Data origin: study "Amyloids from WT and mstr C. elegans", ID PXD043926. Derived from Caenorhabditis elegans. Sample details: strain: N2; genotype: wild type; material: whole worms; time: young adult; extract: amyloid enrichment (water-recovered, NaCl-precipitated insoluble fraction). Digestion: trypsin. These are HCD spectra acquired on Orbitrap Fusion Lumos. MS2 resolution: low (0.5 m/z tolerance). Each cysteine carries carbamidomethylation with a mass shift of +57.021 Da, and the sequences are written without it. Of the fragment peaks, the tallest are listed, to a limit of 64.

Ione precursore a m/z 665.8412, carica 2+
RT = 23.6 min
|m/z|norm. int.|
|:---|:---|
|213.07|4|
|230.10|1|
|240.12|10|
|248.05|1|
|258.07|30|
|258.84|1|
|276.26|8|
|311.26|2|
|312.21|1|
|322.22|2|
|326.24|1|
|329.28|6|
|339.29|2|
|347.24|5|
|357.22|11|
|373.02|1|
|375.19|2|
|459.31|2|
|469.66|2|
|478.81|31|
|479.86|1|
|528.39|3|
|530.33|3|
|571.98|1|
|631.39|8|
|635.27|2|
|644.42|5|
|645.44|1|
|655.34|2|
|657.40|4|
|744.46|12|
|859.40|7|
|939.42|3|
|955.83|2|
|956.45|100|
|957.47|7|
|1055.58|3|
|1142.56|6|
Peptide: TSSVPDLTAHFR (near certain, 99%)
Elemental formula: C58H91N17O19 | Theoretical neutral mass: 1329.6677 Da | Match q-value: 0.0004 | Protein: Uncharacterized protein (CELE_R13H4.2, A5Z2W3) | Location: 34-45 | Organism: Caenorhabditis elegans | Order not shown by the fragments: T1-S2, F11-R12
Identified fragments: 258.07 (b3-H2O); 276.26 (b3); 322.22 (y2); 347.24 (a4); 357.22 (b4-H2O); 375.19 (b4); 459.31 (y3); 478.81 (y8++); 528.39 (y9++); 530.33 (y4); 631.39 (y5); 744.46 (y6); 859.40 (y7); 939.42 (y8-NH3); 956.45 (y8); 957.47 (y8 M+1); 1055.58 (y9); 1142.56 (y10)